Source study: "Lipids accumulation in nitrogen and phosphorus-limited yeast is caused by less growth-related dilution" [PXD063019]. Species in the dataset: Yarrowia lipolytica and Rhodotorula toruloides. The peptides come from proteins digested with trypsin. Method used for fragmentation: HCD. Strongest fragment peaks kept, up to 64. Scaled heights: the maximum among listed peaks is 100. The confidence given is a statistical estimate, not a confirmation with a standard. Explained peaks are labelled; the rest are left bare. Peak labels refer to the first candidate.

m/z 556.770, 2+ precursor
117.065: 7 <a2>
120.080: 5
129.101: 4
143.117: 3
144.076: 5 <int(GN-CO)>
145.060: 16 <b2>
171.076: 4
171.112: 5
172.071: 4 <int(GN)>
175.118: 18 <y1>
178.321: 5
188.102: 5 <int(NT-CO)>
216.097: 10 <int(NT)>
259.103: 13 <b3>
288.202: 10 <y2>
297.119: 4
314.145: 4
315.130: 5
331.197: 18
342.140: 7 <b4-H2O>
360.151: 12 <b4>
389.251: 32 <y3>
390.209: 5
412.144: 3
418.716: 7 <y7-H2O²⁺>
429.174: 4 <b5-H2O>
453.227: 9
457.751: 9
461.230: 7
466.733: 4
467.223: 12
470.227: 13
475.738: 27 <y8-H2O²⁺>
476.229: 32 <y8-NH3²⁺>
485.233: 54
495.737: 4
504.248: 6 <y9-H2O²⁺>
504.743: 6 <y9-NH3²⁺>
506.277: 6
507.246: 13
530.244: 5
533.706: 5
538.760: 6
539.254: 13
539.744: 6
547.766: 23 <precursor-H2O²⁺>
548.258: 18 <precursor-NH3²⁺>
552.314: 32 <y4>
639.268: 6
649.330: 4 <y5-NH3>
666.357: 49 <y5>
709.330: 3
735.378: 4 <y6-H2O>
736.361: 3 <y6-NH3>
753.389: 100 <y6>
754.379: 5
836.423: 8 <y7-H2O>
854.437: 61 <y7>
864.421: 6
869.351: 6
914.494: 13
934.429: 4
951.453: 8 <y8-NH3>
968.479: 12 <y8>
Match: SGNTSNYTLR (secure, 99%)
Monoisotopic mass: 1111.5258 Da; Matched intensity: 66%; Backbone bonds with an ion: 8 of 9; Order not fixed by the main ion series: S1-G2